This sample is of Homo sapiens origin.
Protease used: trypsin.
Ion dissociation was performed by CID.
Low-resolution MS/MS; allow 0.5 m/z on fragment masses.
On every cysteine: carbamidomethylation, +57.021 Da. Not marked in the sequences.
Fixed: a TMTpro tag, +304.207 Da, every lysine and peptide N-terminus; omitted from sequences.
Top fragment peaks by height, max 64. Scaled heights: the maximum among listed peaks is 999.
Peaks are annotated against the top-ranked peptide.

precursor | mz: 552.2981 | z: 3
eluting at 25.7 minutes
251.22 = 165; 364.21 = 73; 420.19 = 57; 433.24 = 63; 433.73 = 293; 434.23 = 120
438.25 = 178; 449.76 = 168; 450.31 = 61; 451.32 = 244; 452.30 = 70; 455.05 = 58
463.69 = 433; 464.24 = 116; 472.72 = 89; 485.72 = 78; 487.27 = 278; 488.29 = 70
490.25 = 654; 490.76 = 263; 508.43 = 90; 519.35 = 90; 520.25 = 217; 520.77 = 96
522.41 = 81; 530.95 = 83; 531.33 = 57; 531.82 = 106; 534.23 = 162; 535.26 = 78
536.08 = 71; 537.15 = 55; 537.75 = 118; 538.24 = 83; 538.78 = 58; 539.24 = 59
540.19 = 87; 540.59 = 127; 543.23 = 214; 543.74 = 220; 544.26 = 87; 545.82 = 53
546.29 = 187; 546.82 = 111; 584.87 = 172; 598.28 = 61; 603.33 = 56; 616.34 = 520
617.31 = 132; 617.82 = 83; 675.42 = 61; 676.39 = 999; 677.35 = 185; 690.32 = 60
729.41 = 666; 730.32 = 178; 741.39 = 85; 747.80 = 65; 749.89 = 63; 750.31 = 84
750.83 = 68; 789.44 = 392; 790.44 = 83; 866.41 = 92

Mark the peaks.
487.27 -> y4; 616.34 -> y5 +E; 729.41 -> y6 +L; 866.41 -> y7 +H; 433.73 -> y7++; 490.25 -> y8++ +L; 433.24 -> b1 +Q; 676.39 -> b3 +QD; 789.44 -> b4 +L; 463.69 -> b5++ +H; 520.25 -> b6++ +L; 584.87 -> b7++ +E; 598.28 -> y5-H2O; 488.29 -> y4 iso1; 617.31 -> y5 iso1; 677.35 -> b3 iso1; 730.32 -> y6 iso1; 790.44 -> b4 iso1

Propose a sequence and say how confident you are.
1. QQDLHLESPQR, near certain

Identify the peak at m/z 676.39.
The peak at m/z 676.39 is assigned to b3, which represents the first 3 residues (QQD), charge 1+.

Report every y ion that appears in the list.
y4, y5, y6, y7 and y8.

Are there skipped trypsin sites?
Missed cleavages: none.

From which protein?
Coiled-coil domain-containing protein 86 (CCDC86, Q9H6F5), residues 95 to 105.